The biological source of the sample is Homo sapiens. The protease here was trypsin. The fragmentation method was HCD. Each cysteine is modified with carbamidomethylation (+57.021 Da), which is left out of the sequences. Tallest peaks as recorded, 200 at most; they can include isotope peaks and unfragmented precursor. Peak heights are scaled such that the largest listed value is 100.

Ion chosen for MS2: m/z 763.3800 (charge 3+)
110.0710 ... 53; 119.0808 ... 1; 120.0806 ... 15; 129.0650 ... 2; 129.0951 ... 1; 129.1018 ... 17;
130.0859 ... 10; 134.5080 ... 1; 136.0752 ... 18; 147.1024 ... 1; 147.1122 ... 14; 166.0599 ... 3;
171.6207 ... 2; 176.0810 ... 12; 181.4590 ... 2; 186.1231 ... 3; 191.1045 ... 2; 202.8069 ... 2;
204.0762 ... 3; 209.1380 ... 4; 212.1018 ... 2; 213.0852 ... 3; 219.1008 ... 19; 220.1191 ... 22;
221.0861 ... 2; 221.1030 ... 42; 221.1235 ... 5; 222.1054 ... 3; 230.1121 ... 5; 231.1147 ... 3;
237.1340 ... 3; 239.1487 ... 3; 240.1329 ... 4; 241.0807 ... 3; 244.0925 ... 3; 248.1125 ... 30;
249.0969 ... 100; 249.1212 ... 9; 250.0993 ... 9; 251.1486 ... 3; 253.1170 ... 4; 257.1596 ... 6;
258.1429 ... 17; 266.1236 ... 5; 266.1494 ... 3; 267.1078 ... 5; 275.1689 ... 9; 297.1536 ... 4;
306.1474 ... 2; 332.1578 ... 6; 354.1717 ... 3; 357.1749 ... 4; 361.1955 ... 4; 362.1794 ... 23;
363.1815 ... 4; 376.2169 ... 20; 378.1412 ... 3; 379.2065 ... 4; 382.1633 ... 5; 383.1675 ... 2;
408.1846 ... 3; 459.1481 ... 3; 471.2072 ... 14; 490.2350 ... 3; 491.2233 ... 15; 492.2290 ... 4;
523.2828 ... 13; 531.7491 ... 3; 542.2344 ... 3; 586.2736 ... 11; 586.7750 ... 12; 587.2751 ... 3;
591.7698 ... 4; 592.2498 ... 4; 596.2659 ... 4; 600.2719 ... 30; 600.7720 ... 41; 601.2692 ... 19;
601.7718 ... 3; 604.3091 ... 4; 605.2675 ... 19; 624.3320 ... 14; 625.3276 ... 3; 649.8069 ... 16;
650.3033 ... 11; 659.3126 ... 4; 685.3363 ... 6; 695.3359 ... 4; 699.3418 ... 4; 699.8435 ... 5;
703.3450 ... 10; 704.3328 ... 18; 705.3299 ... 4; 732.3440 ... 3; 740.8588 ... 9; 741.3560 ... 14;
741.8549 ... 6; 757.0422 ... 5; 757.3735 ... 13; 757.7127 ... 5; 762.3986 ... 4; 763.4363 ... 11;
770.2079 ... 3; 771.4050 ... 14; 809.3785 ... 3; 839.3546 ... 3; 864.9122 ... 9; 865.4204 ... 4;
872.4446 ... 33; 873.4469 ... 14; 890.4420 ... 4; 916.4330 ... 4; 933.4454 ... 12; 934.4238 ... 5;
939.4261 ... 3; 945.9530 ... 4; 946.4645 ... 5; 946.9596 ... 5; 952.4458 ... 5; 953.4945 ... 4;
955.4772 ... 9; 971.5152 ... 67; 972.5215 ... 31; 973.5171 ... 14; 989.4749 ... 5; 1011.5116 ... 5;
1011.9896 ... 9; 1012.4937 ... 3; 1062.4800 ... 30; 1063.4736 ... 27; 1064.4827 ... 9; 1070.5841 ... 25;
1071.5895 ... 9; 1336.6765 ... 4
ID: QHLENVTEEHVVTFTFTQK at M+1 (good)
Modified residues: none | Elemental formula: C102H155N27O33 | Explained intensity: 68% | Measured neutral mass: 2287.118 Da (M+1 peak) | Stretches of unproven order: Q1-H2, N5-E8, E9-H10
Peak identities: y1 = 147.11 | y2 = 275.17 | y3 = 376.22 | y4 = 523.28 | y5 = 624.33 | y6 = 771.41 | y7 = 872.44 | y8 = 971.52 | y9 = 1070.58 | y11 = 1336.68 | y15^2+ = 890.44 | y17^2+ = 1011.51 | b2 = 266.12 | b3 = 379.21 | y1-H2O = 129.10 | y1-NH3 = 130.09 | y2-H2O = 257.16 | y2-NH3 = 258.14 | y8-H2O = 953.49 | y16-H2O^2+ = 945.95 | b2-H2O = 248.11 | b2-NH3 = 249.10 | b3-H2O = 361.20 | b3-NH3 = 362.18 | b4-H2O = 490.24 | b4-NH3 = 491.22 | b5-NH3 = 605.27 | b6-H2O = 703.35 | b6-NH3 = 704.33 | b8-H2O = 933.45 | b8-NH3 = 934.42 | b9-H2O = 1062.48 | b9-H2O^2+ = 531.75 | b10-H2O^2+ = 600.27 | b10-NH3^2+ = 600.77 | b11-H2O^2+ = 649.81 | b12-H2O^2+ = 699.34 | precursor-H2O^3+ = 757.04 | precursor-NH3^3+ = 757.37 | internal HV-CO = 209.14 | internal TQ-H2O = 212.10 | internal TQ = 230.11 | internal HV = 237.13 | internal EN = 244.09 | internal TF = 249.12 | internal HL = 251.15 | internal EH = 267.11 | internal LEN = 357.17 | imm(H) = 110.07 | imm(F) = 120.08 | b2-NH3 13C = 250.10 | b3-NH3 13C = 363.18 | b4-NH3 13C = 492.23 | b10-NH3^2+ 13C = 601.27 | b10-NH3^2+ 13C2 = 601.77 | b11-H2O^2+ 13C = 650.30 | b12-H2O^2+ 13C = 699.84 | b6-NH3 13C = 705.33 | precursor-NH3^3+ 13C = 757.71 | y7 13C = 873.45 | y8 13C = 972.52 | y8 13C2 = 973.52 | y9 13C = 1071.59